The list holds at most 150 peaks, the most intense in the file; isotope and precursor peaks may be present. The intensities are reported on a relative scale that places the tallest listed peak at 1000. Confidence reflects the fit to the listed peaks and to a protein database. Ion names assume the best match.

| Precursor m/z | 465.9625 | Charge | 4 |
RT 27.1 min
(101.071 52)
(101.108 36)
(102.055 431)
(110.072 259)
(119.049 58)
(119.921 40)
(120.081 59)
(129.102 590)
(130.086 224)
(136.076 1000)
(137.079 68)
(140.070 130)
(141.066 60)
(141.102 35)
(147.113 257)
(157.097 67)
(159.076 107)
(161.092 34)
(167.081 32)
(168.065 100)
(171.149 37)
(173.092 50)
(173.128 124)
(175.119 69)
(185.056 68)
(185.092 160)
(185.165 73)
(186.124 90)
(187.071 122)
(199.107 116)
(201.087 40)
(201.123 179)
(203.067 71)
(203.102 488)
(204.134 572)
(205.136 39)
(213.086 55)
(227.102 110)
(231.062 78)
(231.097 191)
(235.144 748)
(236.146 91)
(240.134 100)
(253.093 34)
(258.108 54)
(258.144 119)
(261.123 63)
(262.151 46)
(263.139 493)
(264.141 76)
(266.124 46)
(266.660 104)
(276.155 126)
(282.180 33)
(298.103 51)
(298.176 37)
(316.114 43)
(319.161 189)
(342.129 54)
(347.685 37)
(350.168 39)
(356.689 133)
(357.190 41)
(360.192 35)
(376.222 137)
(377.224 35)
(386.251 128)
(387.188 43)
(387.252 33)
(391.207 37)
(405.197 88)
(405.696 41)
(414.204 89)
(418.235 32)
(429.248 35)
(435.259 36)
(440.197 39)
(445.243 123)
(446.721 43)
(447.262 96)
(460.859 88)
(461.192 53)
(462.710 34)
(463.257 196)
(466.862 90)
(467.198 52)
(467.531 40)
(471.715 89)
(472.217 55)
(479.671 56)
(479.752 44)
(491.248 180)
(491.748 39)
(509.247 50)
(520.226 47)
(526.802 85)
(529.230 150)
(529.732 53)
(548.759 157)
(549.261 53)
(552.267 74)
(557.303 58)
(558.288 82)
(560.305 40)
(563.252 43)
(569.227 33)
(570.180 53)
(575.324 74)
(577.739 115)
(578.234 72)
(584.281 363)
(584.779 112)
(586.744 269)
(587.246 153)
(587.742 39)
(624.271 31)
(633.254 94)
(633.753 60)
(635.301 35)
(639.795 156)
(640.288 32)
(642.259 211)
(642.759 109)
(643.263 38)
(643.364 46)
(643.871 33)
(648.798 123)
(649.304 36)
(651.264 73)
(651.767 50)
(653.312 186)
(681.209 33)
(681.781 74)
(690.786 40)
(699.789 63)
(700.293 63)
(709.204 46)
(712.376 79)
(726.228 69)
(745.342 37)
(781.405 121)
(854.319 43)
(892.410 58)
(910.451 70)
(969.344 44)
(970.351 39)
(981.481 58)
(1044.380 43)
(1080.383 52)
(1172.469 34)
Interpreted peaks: 147.113: y1 +K; 204.134: y2 +G; 319.161: y3 +D; 447.262: y4 +K; 712.376: y6 +HQ; 356.689: y6²⁺; 414.204: y7²⁺ +D; 471.715: y8²⁺ +D; 529.230: y9²⁺ +D; 1172.469: y10 +D; 586.744: y10²⁺; 651.264: y11²⁺ +E; 699.789: y12²⁺ +P; 263.139: b2 +YV; 376.222: b3 +L; 463.257: b4 +S; 560.305: b5 +P; 129.102: y1-H2O; 130.086: y1-NH3; 186.124: y2-H2O; 429.248: y4-H2O; 557.303: y5-H2O; 558.288: y5-NH3; 347.685: y6-H2O²⁺; 405.197: y7-H2O²⁺; 462.710: y8-H2O²⁺; 520.226: y9-H2O²⁺; 577.739: y10-H2O²⁺; 642.259: y11-H2O²⁺; 690.786: y12-H2O²⁺; 445.243: b4-H2O; 235.144: a2; 435.259: a4; 157.097: internal SP-CO; 167.081: internal SP-H2O; 173.128: internal LS-CO; 185.092: internal SP; 199.107: internal PE-CO; 201.123: internal LS; 203.067: internal DD-CO; 227.102: internal PE; 231.062: internal DD; 253.093: internal DH; 266.124: internal HQ; 298.176: internal LSP; 342.129: internal PED; 509.247: internal DHQK; 101.071: immonium Q; 101.108: immonium K; 102.055: immonium E; 110.072: immonium H; 136.076: immonium Y; 137.079: immonium Y isotope; 205.136: y2 isotope; 236.146: a2 isotope; 264.141: b2 isotope; 357.190: y6²⁺ isotope; 377.224: b3 isotope; 405.696: y7-H2O²⁺ isotope; 472.217: y8²⁺ isotope; 529.732: y9²⁺ isotope; 587.246: y10²⁺ isotope; 587.742: y10²⁺ 2nd isotope; 642.759: y11-H2O²⁺ isotope; 643.263: y11-H2O²⁺ 2nd isotope; 651.767: y11²⁺ isotope; 700.293: y12²⁺ isotope
Rank 1: YVLSPEDDDDHQKDGK
Assignment confidence: 0.99
Modifications: none | Formula: C78H117N21O32 | Mass error: +1.9 ppm | Bonds covered: 13 of 15 | Taxon: Homo sapiens | Measured neutral mass: 1859.821 Da | Peptide ends: one end was not made by the enzyme

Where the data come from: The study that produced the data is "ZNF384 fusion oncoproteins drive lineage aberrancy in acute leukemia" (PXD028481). The sample is from Homo sapiens. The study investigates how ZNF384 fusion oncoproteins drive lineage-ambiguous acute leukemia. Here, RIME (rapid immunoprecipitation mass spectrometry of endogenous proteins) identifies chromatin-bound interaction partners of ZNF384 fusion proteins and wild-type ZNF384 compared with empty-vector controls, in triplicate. Proteolysis: trypsin. The fragmentation method was HCD, and the measurements were made on Q Exactive.